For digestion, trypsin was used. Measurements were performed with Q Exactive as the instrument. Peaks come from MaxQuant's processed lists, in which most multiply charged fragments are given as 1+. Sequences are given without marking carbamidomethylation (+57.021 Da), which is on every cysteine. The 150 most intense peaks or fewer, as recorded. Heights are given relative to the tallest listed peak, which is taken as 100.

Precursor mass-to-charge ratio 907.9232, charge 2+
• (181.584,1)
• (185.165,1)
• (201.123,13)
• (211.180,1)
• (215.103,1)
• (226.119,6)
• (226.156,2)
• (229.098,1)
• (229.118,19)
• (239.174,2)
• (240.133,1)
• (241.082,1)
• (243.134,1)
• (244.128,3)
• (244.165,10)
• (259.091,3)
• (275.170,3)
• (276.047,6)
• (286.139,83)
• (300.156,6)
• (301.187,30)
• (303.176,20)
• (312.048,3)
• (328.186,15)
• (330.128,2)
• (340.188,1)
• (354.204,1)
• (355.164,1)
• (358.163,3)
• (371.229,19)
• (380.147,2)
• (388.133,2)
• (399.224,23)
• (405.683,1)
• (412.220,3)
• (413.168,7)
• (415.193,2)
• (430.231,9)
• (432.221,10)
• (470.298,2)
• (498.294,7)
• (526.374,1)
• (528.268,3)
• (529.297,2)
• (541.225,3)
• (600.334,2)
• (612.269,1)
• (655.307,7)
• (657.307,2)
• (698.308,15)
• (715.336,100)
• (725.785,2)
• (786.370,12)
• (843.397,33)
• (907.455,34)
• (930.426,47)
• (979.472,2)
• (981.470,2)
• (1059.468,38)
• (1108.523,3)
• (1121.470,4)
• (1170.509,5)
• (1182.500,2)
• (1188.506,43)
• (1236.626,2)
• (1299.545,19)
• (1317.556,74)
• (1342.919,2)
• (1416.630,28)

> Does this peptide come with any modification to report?
No, none to report.

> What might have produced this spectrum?
AVDLVEEESGAPGEEQR 99%

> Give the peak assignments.
303.176: y2, 432.221: y3, 715.336: y6, 786.370: y7, 843.397: y8, 930.426: y9, 1059.468: y10, 1188.506: y11, 1317.556: y12, 1416.630: y13, 286.139: b3, 399.224: b4, 498.294: b5, 415.193: y3-17, 698.308: y6-17, 1170.509: y11-18, 1299.545: y12-18, 371.229: a4, 470.298: a5, 201.123: int. DL-28, 215.103: int. VD, 226.119: int. GAP, 229.118: int. DL, 241.082: int. EE-18, 259.091: int. EE, 328.186: int. VDL, 358.163: int. VEE, 388.133: int. EEE, 413.168: int. PGEE, 541.225: int. PGEEQ

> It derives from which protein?
Pre-mRNA-splicing factor ATP-dependent RNA helicase DHX16 (DHX16, O60231), residues 311 to 327.

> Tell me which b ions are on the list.
b3, b4 and b5.

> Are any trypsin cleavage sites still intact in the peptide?
None.